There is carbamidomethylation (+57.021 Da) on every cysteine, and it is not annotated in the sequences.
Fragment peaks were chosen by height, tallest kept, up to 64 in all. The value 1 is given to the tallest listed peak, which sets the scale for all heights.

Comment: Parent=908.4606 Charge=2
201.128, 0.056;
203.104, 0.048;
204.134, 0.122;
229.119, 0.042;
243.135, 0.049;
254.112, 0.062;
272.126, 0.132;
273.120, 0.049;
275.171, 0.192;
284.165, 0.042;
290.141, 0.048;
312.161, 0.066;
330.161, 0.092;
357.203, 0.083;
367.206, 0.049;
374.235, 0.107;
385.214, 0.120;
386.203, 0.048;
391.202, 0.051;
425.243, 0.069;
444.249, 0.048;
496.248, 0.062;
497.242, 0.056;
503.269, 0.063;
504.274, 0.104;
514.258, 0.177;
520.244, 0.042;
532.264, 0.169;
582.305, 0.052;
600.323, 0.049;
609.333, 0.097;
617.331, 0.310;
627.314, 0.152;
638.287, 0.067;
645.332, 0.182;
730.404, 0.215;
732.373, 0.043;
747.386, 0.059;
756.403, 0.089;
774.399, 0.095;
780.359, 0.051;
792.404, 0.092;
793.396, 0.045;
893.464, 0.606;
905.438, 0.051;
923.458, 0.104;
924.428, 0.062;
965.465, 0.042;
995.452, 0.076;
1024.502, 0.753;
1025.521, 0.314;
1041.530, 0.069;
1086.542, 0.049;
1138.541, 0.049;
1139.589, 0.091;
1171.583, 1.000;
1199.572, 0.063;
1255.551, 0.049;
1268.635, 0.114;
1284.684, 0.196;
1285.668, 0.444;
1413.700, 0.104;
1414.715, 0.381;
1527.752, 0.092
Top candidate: TTSLELFMYLNEVAGK
Conf.: very high
Mods: none
Chemical formula: C82H130N18O26S
Theoretical neutral mass: 1814.9124 Da
Precursor mass error: -3.2 ppm
Explained intensity: 69%
Bonds covered: 13 of 15
Fragment matches: 203.10 is b2, 204.13 is y2, 229.12 is EV internal, 243.14 is LE internal, 272.13 is b3-H2O, 275.17 is y3, 290.14 is b3, 330.16 is SLE internal, 357.20 is y4-NH3, 374.24 is y4, 385.21 is b4-H2O, 391.20 is YLN internal, 503.27 is y5, 514.26 is b5-H2O, 520.24 is YLNE internal, 532.26 is b5, 617.33 is y6, 627.31 is b6-H2O, 645.33 is b6, 730.40 is y7, 774.40 is b7-H2O, 792.40 is b7, 793.40 is b7 iso1, 893.46 is y8, 905.44 is b8-H2O, 923.46 is b8, 1024.50 is y9, 1025.52 is y9 iso1, 1086.54 is b9, 1171.58 is y10, 1199.57 is b10, 1284.68 is y11, 1413.70 is y12

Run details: Cleaved with trypsin.